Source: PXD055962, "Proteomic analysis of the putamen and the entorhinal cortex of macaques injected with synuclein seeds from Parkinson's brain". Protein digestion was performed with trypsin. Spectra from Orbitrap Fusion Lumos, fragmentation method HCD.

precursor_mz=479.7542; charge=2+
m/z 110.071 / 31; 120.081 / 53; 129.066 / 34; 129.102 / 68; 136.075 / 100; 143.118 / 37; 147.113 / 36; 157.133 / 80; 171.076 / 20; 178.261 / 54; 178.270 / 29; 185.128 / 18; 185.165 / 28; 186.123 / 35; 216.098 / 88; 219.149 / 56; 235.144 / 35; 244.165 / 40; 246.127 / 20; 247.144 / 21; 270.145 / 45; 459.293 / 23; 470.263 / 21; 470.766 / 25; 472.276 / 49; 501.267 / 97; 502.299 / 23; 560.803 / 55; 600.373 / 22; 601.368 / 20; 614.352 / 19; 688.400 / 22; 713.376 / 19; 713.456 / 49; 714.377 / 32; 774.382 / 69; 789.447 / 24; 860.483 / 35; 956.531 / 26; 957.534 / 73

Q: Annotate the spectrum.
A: 147.113: y1 +K, 501.267: y5, 614.352: y6 +I, 774.382: y7 +C[+57.0215], 185.128: b2 +AI, 129.102: y1-H2O, 157.133: a2

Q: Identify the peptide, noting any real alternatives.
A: AIC[+57.0215]IPEGAK
Probability: 99%

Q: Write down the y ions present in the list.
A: y1, y5, y6 and y7.